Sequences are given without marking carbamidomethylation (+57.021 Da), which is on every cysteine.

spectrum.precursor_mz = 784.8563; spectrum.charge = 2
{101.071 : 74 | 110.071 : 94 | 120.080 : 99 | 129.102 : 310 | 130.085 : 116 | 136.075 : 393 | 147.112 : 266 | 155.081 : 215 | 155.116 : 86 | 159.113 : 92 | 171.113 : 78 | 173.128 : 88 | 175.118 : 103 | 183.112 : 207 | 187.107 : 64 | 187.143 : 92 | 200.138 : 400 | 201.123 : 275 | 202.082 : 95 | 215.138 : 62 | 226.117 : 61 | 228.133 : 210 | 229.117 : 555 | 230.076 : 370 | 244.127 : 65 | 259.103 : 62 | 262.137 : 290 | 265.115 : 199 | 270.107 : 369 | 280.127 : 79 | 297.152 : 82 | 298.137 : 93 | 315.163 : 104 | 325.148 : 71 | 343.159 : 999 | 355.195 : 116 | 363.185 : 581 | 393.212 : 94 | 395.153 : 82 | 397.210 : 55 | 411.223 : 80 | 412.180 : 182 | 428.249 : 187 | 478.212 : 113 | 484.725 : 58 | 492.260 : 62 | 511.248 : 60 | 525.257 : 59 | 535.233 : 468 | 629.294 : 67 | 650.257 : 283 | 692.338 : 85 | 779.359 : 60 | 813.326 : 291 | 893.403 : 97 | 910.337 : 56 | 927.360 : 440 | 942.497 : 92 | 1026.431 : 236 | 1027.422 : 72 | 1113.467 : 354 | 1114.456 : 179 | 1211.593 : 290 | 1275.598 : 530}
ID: IDNLSVNYDGN(deam)TDK
Match confidence: secure
Other candidates: none in contention
Mods: deamidation on N11
Chemical formula: C65H101N17O28
Matched intensity: 62%
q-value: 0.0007
Neutral mass: 1567.698 Da
Marked peaks:
mz,ion
129.102,y1-H2O
130.085,y1-NH3
136.075,Imm-Y
147.112,y1
159.113,int. SV-CO
187.107,int. SV
200.138,int. NL-CO
201.123,a2
202.082,int. DN-CO
228.133,int. NL
229.117,b2
230.076,int. DN
244.127,y2-H2O
262.137,y2
315.163,a3
325.148,b3-H2O
343.159,b3
363.185,y3
478.212,y4
535.233,y5
650.257,y6
813.326,y7
910.337,y8-NH3
927.360,y8
1026.431,y9
1113.467,y10

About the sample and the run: enzyme=trypsin. MS/MS acquired on Q Exactive. The software merged each recognised isotope cluster into one peak at charge 1.